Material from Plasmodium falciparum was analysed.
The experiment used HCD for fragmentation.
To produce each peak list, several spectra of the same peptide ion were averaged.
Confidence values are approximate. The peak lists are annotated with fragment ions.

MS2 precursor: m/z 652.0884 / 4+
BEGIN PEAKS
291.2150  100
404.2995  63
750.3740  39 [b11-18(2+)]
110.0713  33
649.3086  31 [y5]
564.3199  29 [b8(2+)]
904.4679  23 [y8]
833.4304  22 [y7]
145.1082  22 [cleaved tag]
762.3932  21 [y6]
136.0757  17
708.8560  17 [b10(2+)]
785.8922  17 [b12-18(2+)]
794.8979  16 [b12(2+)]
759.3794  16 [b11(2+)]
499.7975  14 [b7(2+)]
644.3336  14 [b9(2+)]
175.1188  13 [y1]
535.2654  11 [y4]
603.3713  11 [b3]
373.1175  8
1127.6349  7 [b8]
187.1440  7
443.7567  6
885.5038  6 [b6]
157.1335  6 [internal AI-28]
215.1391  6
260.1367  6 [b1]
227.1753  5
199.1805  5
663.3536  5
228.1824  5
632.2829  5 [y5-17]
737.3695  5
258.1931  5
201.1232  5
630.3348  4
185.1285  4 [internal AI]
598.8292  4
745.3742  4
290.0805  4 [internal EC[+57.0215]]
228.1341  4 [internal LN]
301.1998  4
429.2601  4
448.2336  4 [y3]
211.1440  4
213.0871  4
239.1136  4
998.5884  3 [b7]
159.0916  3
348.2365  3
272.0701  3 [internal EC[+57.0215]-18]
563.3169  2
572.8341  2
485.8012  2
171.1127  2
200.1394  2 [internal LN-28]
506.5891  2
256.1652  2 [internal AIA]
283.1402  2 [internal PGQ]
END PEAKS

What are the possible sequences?
[+144.1021]-DK[+144.1021]APGQLEC[+57.0215]ETAIAALNSC[+57.0215]LR
Conf.: 99%
Not ruled out: none

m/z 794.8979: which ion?
m/z 794.8979 = b12(2+); the first 12 residues (DKAPGQLECETA), charge 2+.

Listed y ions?
y1, y3, y4, y5, y6, y7 and y8.

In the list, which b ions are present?
b1, b3, b6, b7, b8, b9, b10, b11 and b12.